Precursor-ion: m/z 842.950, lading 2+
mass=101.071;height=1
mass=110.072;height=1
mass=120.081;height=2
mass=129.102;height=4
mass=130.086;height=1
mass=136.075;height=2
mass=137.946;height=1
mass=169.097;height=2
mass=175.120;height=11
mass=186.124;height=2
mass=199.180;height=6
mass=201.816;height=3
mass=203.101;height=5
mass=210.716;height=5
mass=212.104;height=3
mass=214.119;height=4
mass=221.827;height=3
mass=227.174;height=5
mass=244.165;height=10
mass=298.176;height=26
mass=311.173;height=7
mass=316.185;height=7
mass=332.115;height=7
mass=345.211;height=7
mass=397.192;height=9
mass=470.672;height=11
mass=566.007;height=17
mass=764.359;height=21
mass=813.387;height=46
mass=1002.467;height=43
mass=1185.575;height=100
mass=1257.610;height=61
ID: TTLLAEGFQEIHTPK (90%)
Modified residues: none | Elemental formula: C76H121N19O24 | Matched intensity: 38% | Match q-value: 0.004 | Source protein: aspartate--tRNA ligase (CHLRE_06g279150v5, A8J1X8) | Residues whose order the peaks leave open: L4-A5, E6-H12, P14-K15
Labelled peaks:
mass=101.071;height=1 "Q immonium"
mass=110.072;height=1 "H immonium"
mass=120.081;height=2 "F immonium"
mass=129.102;height=4 "y(1)-H2O"
mass=130.086;height=1 "y(1)-NH3"
mass=136.075;height=2 "none"
mass=137.946;height=1 "none"
mass=169.097;height=2 "none"
mass=175.120;height=11 "none"
mass=186.124;height=2 "none"
mass=199.180;height=6 "none"
mass=201.816;height=3 "none"
mass=203.101;height=5 "b(2)"
mass=210.716;height=5 "none"
mass=212.104;height=3 "none"
mass=214.119;height=4 "none"
mass=221.827;height=3 "none"
mass=227.174;height=5 "none"
mass=244.165;height=10 "y(2)"
mass=298.176;height=26 "b(3)-H2O"
mass=311.173;height=7 "none"
mass=316.185;height=7 "b(3)"
mass=332.115;height=7 "none"
mass=345.211;height=7 "y(3)"
mass=397.192;height=9 "none"
mass=470.672;height=11 "none"
mass=566.007;height=17 "none"
mass=764.359;height=21 "none"
mass=813.387;height=46 "none"
mass=1002.467;height=43 "none"
mass=1185.575;height=100 "y(10)"
mass=1257.610;height=61 "none"

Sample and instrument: Source organism: Chlamydomonas reinhardtii. Proteolytic enzyme: trypsin. Acquired on Q Exactive HF.